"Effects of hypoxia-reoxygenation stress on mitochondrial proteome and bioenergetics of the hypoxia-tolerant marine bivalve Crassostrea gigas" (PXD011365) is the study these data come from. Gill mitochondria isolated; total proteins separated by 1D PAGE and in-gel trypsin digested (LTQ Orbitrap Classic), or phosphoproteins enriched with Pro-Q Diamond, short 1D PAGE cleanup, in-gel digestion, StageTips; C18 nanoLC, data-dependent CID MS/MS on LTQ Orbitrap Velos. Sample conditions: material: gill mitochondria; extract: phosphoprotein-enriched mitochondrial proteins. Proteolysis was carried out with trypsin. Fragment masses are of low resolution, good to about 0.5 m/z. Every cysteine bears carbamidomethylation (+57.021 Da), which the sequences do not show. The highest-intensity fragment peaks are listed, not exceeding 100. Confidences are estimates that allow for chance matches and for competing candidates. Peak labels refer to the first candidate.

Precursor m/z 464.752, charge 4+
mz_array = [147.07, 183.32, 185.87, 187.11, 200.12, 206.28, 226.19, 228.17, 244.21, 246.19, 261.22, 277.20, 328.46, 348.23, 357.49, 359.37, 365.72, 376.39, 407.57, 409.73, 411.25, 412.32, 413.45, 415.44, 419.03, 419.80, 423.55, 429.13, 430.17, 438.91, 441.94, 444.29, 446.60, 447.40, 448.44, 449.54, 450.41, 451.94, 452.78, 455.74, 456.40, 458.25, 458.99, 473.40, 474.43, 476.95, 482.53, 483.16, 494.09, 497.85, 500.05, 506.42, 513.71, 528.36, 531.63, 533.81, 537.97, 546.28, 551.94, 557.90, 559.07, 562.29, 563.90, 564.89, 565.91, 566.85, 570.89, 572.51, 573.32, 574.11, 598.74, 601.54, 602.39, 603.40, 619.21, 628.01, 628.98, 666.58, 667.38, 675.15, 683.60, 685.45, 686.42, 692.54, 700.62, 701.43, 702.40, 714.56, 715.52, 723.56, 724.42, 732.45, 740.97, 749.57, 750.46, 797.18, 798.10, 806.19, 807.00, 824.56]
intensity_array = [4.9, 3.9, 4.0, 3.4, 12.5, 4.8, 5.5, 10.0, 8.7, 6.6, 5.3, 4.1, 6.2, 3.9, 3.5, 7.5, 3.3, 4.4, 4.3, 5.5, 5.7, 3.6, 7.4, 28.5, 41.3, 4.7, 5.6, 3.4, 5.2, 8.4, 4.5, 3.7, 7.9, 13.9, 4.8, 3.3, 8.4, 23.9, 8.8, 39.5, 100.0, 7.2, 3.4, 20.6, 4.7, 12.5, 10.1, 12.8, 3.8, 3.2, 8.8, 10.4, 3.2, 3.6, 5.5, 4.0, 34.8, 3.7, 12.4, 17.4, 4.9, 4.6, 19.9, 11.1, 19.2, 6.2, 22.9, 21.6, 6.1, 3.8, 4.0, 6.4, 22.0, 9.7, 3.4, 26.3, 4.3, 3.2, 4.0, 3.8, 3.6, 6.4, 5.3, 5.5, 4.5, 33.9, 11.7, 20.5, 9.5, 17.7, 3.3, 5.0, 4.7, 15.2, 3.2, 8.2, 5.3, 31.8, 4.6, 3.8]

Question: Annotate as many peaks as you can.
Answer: 147.07 [y1 +K], 246.19 [y2 +V], 359.37 [y3 +I], 473.40 [y4 +N], 602.39 [y5 +E], 450.41 [y11+++], 723.56 [y12++ +P], 557.90 [y14+++ +PQ], 411.25 [b4], 506.42 [b9++], 563.90 [b10++ +D], 628.01 [b11++ +Q], 419.03 [b11+++], 749.57 [b13++ +EN], 500.05 [b13+++], 806.19 [b14++ +I], 570.89 [b15+++ +V], 228.17 [y2-H2O], 714.56 [y12-H2O++], 474.43 [y4 M+1], 603.40 [y5 M+1]

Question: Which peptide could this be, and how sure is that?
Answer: GKPQPFKVEDQENIVK
Est. probability: 99%